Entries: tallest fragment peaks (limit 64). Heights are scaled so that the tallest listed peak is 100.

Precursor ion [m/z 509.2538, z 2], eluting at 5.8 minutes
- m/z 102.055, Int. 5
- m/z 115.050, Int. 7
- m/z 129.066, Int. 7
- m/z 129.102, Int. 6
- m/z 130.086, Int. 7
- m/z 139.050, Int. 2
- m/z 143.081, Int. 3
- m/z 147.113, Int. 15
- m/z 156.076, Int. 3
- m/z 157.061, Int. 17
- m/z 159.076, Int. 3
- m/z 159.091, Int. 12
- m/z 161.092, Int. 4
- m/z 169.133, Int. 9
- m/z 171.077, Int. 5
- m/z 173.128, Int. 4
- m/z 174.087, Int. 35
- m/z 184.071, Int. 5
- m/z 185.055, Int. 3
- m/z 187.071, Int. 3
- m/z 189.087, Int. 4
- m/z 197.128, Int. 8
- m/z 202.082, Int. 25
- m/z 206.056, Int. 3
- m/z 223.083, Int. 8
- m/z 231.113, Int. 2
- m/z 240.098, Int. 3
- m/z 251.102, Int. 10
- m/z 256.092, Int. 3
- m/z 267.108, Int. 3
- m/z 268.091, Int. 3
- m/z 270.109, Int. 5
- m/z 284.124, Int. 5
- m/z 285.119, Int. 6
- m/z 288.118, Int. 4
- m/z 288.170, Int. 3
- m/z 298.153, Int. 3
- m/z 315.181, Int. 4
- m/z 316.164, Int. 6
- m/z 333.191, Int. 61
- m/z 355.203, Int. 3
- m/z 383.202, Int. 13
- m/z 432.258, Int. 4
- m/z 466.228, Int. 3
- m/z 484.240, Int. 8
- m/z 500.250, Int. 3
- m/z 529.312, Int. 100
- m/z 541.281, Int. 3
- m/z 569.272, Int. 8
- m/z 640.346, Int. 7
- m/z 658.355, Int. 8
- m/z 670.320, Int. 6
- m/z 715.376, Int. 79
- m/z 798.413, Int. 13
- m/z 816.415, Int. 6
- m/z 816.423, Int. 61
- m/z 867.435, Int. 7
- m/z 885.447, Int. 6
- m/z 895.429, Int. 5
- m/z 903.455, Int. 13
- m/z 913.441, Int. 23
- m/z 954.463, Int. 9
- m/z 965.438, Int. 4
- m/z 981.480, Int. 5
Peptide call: NSTGEPVWK - 0.99
Modifications: none; Precursor error: +0.3 ppm; Backbone bonds with an ion: 8 of 8; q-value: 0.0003
Interpreted peaks:
- m/z 102.055, Int. 5 "E immonium"
- m/z 115.050, Int. 7 "?"
- m/z 129.066, Int. 7 "?"
- m/z 129.102, Int. 6 "y1-H2O"
- m/z 130.086, Int. 7 "y1-NH3"
- m/z 139.050, Int. 2 "?"
- m/z 143.081, Int. 3 "?"
- m/z 147.113, Int. 15 "y1"
- m/z 156.076, Int. 3 "?"
- m/z 157.061, Int. 17 "?"
- m/z 159.076, Int. 3 "int. TG"
- m/z 159.091, Int. 12 "W immonium"
- m/z 161.092, Int. 4 "int. ST-CO"
- m/z 169.133, Int. 9 "int. PV-CO"
- m/z 171.077, Int. 5 "int. ST-H2O"
- m/z 173.128, Int. 4 "?"
- m/z 174.087, Int. 35 "a2"
- m/z 184.071, Int. 5 "b2-H2O"
- m/z 185.055, Int. 3 "b2-NH3"
- m/z 187.071, Int. 3 "int. GE"
- m/z 189.087, Int. 4 "int. ST"
- m/z 197.128, Int. 8 "int. PV"
- m/z 202.082, Int. 25 "b2"
- m/z 206.056, Int. 3 "?"
- m/z 223.083, Int. 8 "?"
- m/z 231.113, Int. 2 "?"
- m/z 240.098, Int. 3 "?"
- m/z 251.102, Int. 10 "?"
- m/z 256.092, Int. 3 "?"
- m/z 267.108, Int. 3 "?"
- m/z 268.091, Int. 3 "?"
- m/z 270.109, Int. 5 "int. TGE-H2O"
- m/z 284.124, Int. 5 "int. GEP"
- m/z 285.119, Int. 6 "b3-H2O"
- m/z 288.118, Int. 4 "int. TGE"
- m/z 288.170, Int. 3 "?"
- m/z 298.153, Int. 3 "?"
- m/z 315.181, Int. 4 "y2-H2O"
- m/z 316.164, Int. 6 "y2-NH3"
- m/z 333.191, Int. 61 "y2"
- m/z 355.203, Int. 3 "?"
- m/z 383.202, Int. 13 "?"
- m/z 432.258, Int. 4 "y3"
- m/z 466.228, Int. 3 "?"
- m/z 484.240, Int. 8 "?"
- m/z 500.250, Int. 3 "precursor-H2O^2+"
- m/z 529.312, Int. 100 "y4"
- m/z 541.281, Int. 3 "?"
- m/z 569.272, Int. 8 "?"
- m/z 640.346, Int. 7 "y5-H2O"
- m/z 658.355, Int. 8 "y5"
- m/z 670.320, Int. 6 "?"
- m/z 715.376, Int. 79 "y6"
- m/z 798.413, Int. 13 "y7-H2O"
- m/z 816.415, Int. 6 "?"
- m/z 816.423, Int. 61 "y7"
- m/z 867.435, Int. 7 "?"
- m/z 885.447, Int. 6 "y8-H2O"
- m/z 895.429, Int. 5 "?"
- m/z 903.455, Int. 13 "y8"
- m/z 913.441, Int. 23 "?"
- m/z 954.463, Int. 9 "?"
- m/z 965.438, Int. 4 "?"
- m/z 981.480, Int. 5 "?"

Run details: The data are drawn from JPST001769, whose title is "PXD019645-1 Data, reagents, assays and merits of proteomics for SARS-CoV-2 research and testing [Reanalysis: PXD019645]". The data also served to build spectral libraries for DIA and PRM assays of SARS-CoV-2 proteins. Cleavage enzyme: trypsin. Run on Orbitrap Fusion Lumos.